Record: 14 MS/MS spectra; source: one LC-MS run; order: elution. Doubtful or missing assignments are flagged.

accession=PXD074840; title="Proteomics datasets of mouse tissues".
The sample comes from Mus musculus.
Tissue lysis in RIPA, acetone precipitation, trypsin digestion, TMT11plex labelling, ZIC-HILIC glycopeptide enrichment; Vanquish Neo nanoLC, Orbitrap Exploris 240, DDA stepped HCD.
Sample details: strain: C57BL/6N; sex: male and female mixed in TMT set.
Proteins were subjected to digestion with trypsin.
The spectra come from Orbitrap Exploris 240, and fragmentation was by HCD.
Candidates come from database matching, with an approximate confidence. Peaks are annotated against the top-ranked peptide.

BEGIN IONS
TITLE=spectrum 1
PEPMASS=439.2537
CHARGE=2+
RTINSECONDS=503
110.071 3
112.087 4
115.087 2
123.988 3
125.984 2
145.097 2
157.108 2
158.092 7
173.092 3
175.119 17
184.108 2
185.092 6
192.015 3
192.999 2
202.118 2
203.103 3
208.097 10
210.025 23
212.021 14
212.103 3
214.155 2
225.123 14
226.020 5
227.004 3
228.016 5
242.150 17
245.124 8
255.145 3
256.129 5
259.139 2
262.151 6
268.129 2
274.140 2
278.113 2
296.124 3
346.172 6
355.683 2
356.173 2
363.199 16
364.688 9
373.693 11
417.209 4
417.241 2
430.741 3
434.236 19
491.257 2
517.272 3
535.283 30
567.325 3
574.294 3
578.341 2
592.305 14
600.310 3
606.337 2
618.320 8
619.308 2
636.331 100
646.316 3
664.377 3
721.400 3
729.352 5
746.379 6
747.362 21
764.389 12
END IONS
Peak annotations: 175.119 = y(1), 567.325 = y(5), 664.377 = y(6), 721.400 = y(7), 606.337 = b(6), 157.108 = y(1)-H2O, 158.092 = y(1)-NH3, 255.145 = y(2)-NH3, 578.341 = a(6), 430.741 = parent-NH3++, 112.087 = Imm-R-NH3
Best candidate: RGPPPTPR (probable, 85%)

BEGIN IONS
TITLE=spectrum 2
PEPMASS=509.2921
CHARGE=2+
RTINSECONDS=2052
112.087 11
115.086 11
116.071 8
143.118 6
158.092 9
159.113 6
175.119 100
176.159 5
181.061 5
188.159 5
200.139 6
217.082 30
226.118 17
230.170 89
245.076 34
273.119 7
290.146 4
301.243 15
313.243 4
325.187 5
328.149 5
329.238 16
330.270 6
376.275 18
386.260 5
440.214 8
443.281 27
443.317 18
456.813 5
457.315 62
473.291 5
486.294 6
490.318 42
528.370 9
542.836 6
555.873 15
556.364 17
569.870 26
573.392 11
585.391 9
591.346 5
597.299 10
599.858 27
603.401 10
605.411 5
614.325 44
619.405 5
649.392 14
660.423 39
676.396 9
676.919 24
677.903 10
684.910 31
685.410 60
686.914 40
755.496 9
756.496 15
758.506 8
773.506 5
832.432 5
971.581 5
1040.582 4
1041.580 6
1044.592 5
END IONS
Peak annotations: 376.275 = y(1), 490.318 = y(2), 603.401 = y(3), 660.423 = y(4), 773.506 = y(5), 245.076 = b(2), 473.291 = y(2)-NH3, 585.391 = y(3)-H2O, 217.082 = a(2), 230.170 = tag ion
Best candidate: DELGLNK(+229.16) (secure, 99%)

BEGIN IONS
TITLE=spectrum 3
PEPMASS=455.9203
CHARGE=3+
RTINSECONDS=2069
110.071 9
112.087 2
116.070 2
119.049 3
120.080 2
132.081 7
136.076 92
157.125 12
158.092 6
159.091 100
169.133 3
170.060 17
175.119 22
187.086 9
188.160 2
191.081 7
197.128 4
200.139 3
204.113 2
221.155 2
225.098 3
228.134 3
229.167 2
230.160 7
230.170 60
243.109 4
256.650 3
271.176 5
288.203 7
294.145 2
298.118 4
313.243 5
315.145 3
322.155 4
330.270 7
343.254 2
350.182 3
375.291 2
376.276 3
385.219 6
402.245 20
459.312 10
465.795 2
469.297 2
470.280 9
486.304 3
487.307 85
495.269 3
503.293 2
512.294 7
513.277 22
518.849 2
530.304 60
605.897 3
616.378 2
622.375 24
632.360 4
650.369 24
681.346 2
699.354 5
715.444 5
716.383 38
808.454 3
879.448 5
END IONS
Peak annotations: 175.119 = y(1), 288.203 = y(2), 402.245 = y(3), 530.304 = y(4), 716.383 = y(5), 879.448 = y(6), 487.307 = b(2), 650.369 = b(3), 158.092 = y(1)-NH3, 271.176 = y(2)-NH3, 385.219 = y(3)-NH3, 512.294 = y(4)-H2O, 513.277 = y(4)-NH3, 699.354 = y(5)-NH3, 350.182 = y(5)-NH3++, 469.297 = b(2)-H2O, 470.280 = b(2)-NH3, 632.360 = b(3)-H2O, 330.270 = a(1), 459.312 = a(2), 622.375 = a(3), 200.139 = int. NL-CO, 228.134 = int. NL, 243.109 = int. QN, 315.145 = int. WQ, 112.087 = Imm-R-NH3, 136.076 = Imm-Y, 159.091 = Imm-W, 230.170 = tag ion
Best candidate: K(+229.16)EYWQNLR (favoured, 75%); or (+229.16)-KEYWQNLR (outside chance, 20%)

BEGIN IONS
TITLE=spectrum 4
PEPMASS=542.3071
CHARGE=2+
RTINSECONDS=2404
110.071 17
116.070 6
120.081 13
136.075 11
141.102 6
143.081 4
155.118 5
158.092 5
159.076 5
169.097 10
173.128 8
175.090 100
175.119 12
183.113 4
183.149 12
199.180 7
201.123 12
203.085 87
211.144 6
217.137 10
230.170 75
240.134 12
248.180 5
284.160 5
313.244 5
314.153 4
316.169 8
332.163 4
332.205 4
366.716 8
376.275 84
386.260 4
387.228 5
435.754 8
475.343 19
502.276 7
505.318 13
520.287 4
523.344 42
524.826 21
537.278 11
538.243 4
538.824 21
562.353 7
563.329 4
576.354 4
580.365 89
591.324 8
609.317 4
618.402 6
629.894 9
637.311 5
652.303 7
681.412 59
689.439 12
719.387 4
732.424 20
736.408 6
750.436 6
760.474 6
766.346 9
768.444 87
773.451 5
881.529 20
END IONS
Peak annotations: 376.275 = y(1), 523.344 = y(2), 580.365 = y(3), 681.412 = y(4), 768.444 = y(5), 881.529 = y(6), 203.085 = b(2), 316.169 = b(3), 562.353 = y(3)-H2O, 332.205 = y(4)-H2O++, 750.436 = y(5)-H2O, 175.090 = a(2), 159.076 = int. TG, 173.128 = int. LS-CO, 183.113 = int. LS-H2O, 201.123 = int. LS, 314.153 = int. MLS-H2O, 332.163 = int. MLS, 120.081 = Imm-F, 230.170 = tag ion
Best candidate: AMLSTGFK(+229.16) (secure, 99%)

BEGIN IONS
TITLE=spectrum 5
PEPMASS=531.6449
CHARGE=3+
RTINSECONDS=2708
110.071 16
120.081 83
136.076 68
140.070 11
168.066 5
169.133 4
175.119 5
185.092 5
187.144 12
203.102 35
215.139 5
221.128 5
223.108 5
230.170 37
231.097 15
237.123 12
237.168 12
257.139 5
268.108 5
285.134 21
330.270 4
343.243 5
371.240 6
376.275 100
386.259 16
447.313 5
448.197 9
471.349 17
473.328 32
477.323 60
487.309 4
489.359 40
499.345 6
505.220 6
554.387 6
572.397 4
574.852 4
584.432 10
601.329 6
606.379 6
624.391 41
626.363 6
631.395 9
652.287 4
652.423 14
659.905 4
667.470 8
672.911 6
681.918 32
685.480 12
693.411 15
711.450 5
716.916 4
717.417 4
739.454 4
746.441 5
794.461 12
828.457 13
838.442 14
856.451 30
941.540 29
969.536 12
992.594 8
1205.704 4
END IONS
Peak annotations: 376.275 = y(1), 477.323 = y(2), 624.391 = y(3), 992.594 = y(7), 574.852 = y(8)++, 631.395 = y(9)++, 681.918 = y(10)++, 746.441 = y(11)++, 231.097 = b(2), 601.329 = b(5), 856.451 = b(8), 969.536 = b(9), 606.379 = y(3)-H2O, 672.911 = y(10)-H2O++, 838.442 = b(8)-H2O, 203.102 = a(2), 828.457 = a(8), 941.540 = a(9), 187.144 = int. TI-CO, 215.139 = int. TI, 371.240 = int. TIR, 120.081 = Imm-F, 230.170 = tag ion
Best candidate: TETIRPASIFTK(+229.16) (secure, 99%)

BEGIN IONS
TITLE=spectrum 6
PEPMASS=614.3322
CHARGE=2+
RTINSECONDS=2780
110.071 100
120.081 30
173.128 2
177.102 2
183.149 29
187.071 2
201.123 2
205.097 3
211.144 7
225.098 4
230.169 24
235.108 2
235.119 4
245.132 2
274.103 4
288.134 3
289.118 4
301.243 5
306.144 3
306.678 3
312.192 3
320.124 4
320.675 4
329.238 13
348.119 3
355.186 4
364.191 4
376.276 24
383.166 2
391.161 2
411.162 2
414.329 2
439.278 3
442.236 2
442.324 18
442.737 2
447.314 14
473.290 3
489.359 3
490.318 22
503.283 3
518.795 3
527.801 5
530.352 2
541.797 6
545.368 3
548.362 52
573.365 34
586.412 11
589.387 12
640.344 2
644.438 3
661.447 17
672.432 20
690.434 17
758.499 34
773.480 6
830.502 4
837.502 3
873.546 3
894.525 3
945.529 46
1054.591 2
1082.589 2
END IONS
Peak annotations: 376.276 = y(1), 490.318 = y(2), 589.387 = y(3), 690.434 = y(4), 837.502 = y(5), 894.525 = y(6), 187.071 = b(2), 391.161 = b(4), 473.290 = y(2)-NH3, 306.144 = a(3), 320.124 = int. DFG, 120.081 = Imm-F, 230.169 = tag ion
Best candidate: ADFGFTVNK(+229.16) (secure, 99%)

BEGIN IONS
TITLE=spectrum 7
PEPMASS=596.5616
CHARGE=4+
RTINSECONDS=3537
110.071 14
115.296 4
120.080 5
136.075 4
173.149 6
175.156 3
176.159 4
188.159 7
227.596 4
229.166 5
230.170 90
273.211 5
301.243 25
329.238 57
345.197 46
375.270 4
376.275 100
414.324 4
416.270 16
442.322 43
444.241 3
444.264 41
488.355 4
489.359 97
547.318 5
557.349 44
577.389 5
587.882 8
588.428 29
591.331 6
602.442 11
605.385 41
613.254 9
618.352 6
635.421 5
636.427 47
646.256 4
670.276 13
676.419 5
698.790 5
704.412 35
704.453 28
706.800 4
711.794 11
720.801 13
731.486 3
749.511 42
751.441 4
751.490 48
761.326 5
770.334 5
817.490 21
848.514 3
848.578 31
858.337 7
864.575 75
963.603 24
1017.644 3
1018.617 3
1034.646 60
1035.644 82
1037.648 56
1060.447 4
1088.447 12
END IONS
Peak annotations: 376.275 = y(1), 489.359 = y(2), 602.442 = y(3), 731.486 = y(4), 646.256 = b(5), 858.337 = b(7), 1088.447 = b(9), 613.254 = b(10)++, 670.276 = b(11)++, 720.801 = b(12)++, 770.334 = b(13)++, 711.794 = b(12)-H2O++, 761.326 = b(13)-H2O++, 1060.447 = a(9), 110.071 = Imm-H, 230.170 = tag ion
Best candidate: C(+57.02)DVRDPDMVHNTVLELIK(+229.16) (secure, 99%)

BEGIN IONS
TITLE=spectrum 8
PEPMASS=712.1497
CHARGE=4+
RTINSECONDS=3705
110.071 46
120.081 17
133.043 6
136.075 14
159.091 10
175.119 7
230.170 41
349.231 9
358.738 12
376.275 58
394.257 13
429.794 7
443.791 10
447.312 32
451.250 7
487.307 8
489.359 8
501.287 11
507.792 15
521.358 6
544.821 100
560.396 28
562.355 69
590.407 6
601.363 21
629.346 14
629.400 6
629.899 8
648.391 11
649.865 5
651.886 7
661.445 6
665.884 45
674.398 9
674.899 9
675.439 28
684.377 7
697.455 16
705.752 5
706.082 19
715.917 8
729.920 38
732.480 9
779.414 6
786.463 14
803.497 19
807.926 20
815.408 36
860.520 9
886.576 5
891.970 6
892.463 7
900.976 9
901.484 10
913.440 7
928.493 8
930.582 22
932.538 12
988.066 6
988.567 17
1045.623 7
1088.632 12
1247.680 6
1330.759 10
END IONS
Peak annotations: 376.275 = y(1), 447.312 = y(2), 560.396 = y(3), 697.455 = y(4), 349.231 = y(4)++, 860.520 = y(5), 451.250 = b(6)++, 507.792 = b(7)++, 649.865 = b(11)++, 779.414 = b(13)++, 807.926 = b(14)++, 900.976 = b(16)++, 891.970 = b(16)-H2O++, 892.463 = b(16)-NH3++, 110.071 = Imm-H, 133.043 = Imm-C(cam), 136.075 = Imm-Y, 230.170 = tag ion, 901.484 = b(16)++ 13C
Best candidate: (+229.16)-DRAETVIIGGGC(+57.02)VGVSLAYHLAK(+229.16) at M+1 (secure, 99%)

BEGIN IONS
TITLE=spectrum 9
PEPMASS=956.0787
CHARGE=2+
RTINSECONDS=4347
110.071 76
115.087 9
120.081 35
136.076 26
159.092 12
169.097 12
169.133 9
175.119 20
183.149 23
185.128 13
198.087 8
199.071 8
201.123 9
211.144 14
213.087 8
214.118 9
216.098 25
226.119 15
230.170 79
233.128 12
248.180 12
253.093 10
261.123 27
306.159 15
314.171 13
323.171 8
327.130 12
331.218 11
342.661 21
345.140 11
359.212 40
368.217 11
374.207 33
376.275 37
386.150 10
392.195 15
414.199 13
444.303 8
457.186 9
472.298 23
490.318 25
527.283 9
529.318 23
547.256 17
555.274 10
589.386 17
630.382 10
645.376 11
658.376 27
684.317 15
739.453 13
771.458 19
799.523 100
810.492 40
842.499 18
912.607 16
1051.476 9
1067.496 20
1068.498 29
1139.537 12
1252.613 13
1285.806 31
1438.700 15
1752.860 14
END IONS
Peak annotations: 376.275 = y(1), 490.318 = y(2), 589.386 = y(3), 799.523 = y(5), 912.607 = y(6), 1285.806 = y(9), 185.128 = b(2), 314.171 = b(3), 527.283 = b(6), 214.118 = int. VGG, 374.207 = int. PYL, 136.076 = Imm-Y, 230.170 = tag ion
Best candidate: IAEVGGVPYLLPLVNK(+229.16) (secure, 99%)

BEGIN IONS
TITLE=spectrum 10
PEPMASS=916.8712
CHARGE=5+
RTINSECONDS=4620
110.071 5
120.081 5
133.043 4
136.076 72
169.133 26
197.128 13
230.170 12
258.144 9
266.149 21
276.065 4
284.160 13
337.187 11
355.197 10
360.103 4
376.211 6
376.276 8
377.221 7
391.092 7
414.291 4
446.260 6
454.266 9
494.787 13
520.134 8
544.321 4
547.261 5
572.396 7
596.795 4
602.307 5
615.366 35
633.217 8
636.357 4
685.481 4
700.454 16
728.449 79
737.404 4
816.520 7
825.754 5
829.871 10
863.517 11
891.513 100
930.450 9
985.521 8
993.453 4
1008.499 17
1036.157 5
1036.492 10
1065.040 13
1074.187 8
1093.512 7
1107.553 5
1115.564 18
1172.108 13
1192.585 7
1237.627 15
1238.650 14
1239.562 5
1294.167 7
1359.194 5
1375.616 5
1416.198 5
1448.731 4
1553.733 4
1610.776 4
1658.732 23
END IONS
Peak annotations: 602.307 = y(5), 993.453 = y(9), 1375.616 = y(13), 1658.732 = y(16), 829.871 = y(16)++, 1008.499 = y(17)++, 1065.040 = y(18)++, 1115.564 = y(19)++, 1172.108 = y(20)++, 1237.627 = y(21)++, 1294.167 = y(22)++, 1416.198 = y(24)++, 1553.733 = y(26)++, 1036.157 = y(26)+++, 1192.585 = y(31)+++, 414.291 = b(2), 615.366 = b(5), 728.449 = b(6), 891.513 = b(7), 700.454 = a(6), 863.517 = a(7), 258.144 = int. LSG, 276.065 = int. C(+57.02)D, 360.103 = int. DDE, 391.092 = int. C(+57.02)DD, 520.134 = int. C(+57.02)DDE, 572.396 = int. TIK(+229.16), 685.481 = int. LTIK(+229.16), 110.071 = Imm-H, 133.043 = Imm-C(cam), 136.076 = Imm-Y, 230.170 = tag ion, 1036.492 = y(26)+++ 13C
Best candidate: (+229.16)-ALSGGLYP(+15.99)VSAVLC(+57.02)DDEIMLTIK(+229.16)PGEHGSTYGGNPLGC(+57.02)R at M+1 (uncertain, 45%); or (+229.16)-ALSGGLYPVSAVLC(+57.02)DDEIM(+15.99)LTIK(+229.16)PGEHGSTYGGNPLGC(+57.02)R at M+1 (uncertain, 45%)

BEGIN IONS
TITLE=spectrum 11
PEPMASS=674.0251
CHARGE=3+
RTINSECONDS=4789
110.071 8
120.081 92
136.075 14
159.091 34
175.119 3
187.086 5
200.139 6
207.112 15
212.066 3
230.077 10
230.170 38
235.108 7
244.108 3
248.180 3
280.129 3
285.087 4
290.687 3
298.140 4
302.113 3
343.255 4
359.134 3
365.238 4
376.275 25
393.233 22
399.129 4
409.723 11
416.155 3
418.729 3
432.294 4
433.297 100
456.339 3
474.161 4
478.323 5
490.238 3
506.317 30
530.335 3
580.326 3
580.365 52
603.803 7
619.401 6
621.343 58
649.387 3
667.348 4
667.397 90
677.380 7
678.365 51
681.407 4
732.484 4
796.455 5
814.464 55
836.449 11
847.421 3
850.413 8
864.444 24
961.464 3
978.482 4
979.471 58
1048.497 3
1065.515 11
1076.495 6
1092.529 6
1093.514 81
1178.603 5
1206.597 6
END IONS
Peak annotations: 376.275 = y(1), 433.297 = y(2), 580.365 = y(3), 290.687 = y(3)++, 667.397 = y(4), 814.464 = y(5), 393.233 = b(1), 506.317 = b(2), 621.343 = b(3), 678.365 = b(4), 864.444 = b(5), 979.471 = b(6), 1093.514 = b(7), 1206.597 = b(8), 649.387 = y(4)-H2O, 796.455 = y(5)-H2O, 847.421 = b(5)-NH3, 961.464 = b(6)-H2O, 1076.495 = b(7)-NH3, 365.238 = a(1), 478.323 = a(2), 836.449 = a(5), 1065.515 = a(7), 1178.603 = a(8), 207.112 = int. FS-CO, 230.077 = int. DN, 235.108 = int. FS, 244.108 = int. GW, 302.113 = int. WD, 359.134 = int. N(+0.98)GW, 416.155 = int. WDN, 474.161 = int. N(+0.98)GWD, 120.081 = Imm-F, 136.075 = Imm-Y, 159.091 = Imm-W, 230.170 = tag ion
Best candidate: (+229.16)-YLN(+0.98)GWDNIFSFGK(+229.16) (secure, 99%)

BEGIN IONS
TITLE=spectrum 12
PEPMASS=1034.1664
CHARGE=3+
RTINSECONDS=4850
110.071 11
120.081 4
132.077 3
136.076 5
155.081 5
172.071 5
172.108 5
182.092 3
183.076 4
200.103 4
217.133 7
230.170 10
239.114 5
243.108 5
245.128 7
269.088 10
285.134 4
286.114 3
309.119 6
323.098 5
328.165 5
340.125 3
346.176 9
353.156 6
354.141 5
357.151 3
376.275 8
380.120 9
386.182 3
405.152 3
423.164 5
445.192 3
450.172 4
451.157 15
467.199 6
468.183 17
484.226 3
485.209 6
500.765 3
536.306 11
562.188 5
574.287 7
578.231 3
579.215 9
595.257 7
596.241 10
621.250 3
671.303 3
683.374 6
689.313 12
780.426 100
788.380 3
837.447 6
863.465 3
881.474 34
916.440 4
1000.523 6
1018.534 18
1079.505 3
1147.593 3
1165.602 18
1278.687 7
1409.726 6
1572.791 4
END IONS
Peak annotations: 376.275 = y(1), 536.306 = y(2), 683.374 = y(3), 780.426 = y(4), 881.474 = y(5), 1018.534 = y(6), 1165.602 = y(7), 1278.687 = y(8), 1409.726 = y(9), 1572.791 = y(10), 200.103 = b(2), 485.209 = b(5), 863.465 = y(5)-H2O, 1000.523 = y(6)-H2O, 500.765 = y(6)-H2O++, 1147.593 = y(7)-H2O, 182.092 = b(2)-H2O, 183.076 = b(2)-NH3, 239.114 = b(3)-H2O, 353.156 = b(4)-H2O, 354.141 = b(4)-NH3, 467.199 = b(5)-H2O, 468.183 = b(5)-NH3, 595.257 = b(6)-H2O, 596.241 = b(6)-NH3, 172.108 = a(2), 172.071 = int. GN, 217.133 = int. PF-CO, 243.108 = int. NQ, 245.128 = int. PF, 285.134 = int. FH, 286.114 = int. GNN, 328.165 = int. PFT-H2O, 346.176 = int. PFT, 357.151 = int. NNQ, 386.182 = int. FHT, 445.192 = int. TLDD, 574.287 = int. PFTLD, 689.313 = int. PFTLDD, 110.071 = Imm-H, 120.081 = Imm-F, 136.076 = Imm-Y, 230.170 = tag ion
Best candidate: QAGNNQPFTLDDVQYMIFHTPFC(+57.02)K(+229.16) (secure, 99%)

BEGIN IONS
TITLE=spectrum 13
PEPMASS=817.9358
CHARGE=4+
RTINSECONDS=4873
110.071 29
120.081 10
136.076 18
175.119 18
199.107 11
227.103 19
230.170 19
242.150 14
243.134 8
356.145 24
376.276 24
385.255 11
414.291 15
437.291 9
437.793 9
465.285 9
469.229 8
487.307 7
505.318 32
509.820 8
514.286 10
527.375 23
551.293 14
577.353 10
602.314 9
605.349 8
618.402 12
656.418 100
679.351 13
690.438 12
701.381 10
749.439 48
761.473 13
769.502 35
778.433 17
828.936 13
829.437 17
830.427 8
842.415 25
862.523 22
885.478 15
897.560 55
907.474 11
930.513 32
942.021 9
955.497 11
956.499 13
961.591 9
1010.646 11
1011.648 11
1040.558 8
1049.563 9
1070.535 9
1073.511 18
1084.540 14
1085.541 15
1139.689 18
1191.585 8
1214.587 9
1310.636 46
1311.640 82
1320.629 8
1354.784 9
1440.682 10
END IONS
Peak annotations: 376.276 = y(1), 505.318 = y(2), 618.402 = y(3), 778.433 = y(4), 907.474 = y(5), 1070.535 = y(6), 602.314 = b(3), 701.381 = b(4), 830.427 = b(5), 1073.511 = b(7), 828.936 = b(10)++, 885.478 = b(11)++, 942.021 = b(12)++, 1049.563 = b(14)++, 487.307 = y(2)-H2O, 1040.558 = b(14)-H2O++, 136.076 = Imm-Y, 230.170 = tag ion, 829.437 = b(10)++ 13C
Best candidate: (+229.16)-EGWVEQDPK(+229.16)EILQSVYEC(+57.02)IEK(+229.16) at M+2 (secure, 99%)

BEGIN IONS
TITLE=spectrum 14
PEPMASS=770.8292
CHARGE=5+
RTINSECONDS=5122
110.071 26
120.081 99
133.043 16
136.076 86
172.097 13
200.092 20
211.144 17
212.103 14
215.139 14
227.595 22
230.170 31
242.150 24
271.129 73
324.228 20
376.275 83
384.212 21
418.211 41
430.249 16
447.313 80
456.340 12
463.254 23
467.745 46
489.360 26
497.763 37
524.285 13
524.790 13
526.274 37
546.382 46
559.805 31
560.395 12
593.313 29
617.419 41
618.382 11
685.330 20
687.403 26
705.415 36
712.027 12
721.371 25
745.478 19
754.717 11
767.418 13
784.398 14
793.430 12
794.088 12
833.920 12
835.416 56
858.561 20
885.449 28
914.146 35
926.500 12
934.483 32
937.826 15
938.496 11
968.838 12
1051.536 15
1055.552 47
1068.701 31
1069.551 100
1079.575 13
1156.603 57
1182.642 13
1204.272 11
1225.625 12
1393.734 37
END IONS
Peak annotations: 376.275 = y(1), 447.313 = y(2), 546.382 = y(3), 617.419 = y(4), 745.478 = y(5), 858.561 = y(6), 1068.701 = y(8), 430.249 = b(2), 593.313 = b(3), 721.371 = b(4), 835.416 = b(5), 934.483 = b(6), 242.150 = int. AVA, 324.228 = int. IPL, 133.043 = Imm-C(cam), 136.076 = Imm-Y, 230.170 = tag ion
Best candidate: (+229.16)-EAYQNVLAAGC(+57.02)IPLTLGGDQTITYPILQAVAK(+229.16) at M+3 (probable, 90%)